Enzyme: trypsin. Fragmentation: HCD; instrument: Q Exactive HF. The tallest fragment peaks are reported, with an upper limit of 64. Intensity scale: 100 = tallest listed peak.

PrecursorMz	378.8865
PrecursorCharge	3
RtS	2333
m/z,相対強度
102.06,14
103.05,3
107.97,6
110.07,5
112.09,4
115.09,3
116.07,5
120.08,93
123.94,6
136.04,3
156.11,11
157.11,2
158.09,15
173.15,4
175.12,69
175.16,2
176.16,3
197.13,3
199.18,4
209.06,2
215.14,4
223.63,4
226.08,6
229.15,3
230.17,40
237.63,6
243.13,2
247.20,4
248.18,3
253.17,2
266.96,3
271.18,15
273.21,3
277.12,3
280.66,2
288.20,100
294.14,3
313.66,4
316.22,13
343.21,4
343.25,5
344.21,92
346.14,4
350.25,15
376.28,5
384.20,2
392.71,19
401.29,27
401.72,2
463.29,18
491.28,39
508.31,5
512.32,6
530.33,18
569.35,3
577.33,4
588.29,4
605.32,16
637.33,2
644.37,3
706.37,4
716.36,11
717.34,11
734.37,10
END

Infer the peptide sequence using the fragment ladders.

The 3+ precursor ion, m/z 378.8865, has neutral mass 1133.638 Da.

We read the y series from the C-terminus, starting from water plus a proton (19.018):
y1 175.12: +156.10 = R
y2 288.20: +113.08 = L/I
y3 401.29: +113.09 = L/I
y4 530.33: +129.04 = E
y5 644.37: +114.04 = N
Delta mass, final y ion to intact peptide (MH+): 490.27 = a gap that fits F + N, after taking off the terminal +229.16 (order open)

Here is the b series, read from the N-terminus and starting from a proton (1.007):
b1 344.21: +343.20 = N with the terminal +229.16
b2 491.28: +147.07 = F
b3 605.32: +114.04 = N
b4 734.37: +129.05 = E
From: last b ion; to: whole peptide (MH+ - H2O); difference: 382.26 = an open gap

The peptide assignment is [TMT6plex]-NFNEILR, for which the calculated mass is 1133.640 Da. These steps cannot tell L from I.

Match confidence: 99%
Fragment assignments:
| m/z | ion |
|---|---|
| 175.12 | y_1 +R |
| 288.20 | y_2 +L |
| 401.29 | y_3 +I |
| 530.33 | y_4 +E |
| 644.37 | y_5 +N |
| 344.21 | b_1 +[TMT6plex]-N |
| 491.28 | b_2 +F |
| 605.32 | b_3 +N |
| 734.37 | b_4 +E |
| 157.11 | y_1-H2O |
| 158.09 | y_1-NH3 |
| 271.18 | y_2-NH3 |
| 512.32 | y_4-H2O |
| 588.29 | b_3-NH3 |
| 716.36 | b_4-H2O |
| 717.34 | b_4-NH3 |
| 316.22 | a_1 |
| 463.29 | a_2 |
| 577.33 | a_3 |
| 706.37 | a_4 |
| 215.14 | internal EI-CO |
| 243.13 | internal EI |
| 102.06 | immonium E |
| 112.09 | immonium R-NH3 |
| 120.08 | immonium F |
| 230.17 | tag ion |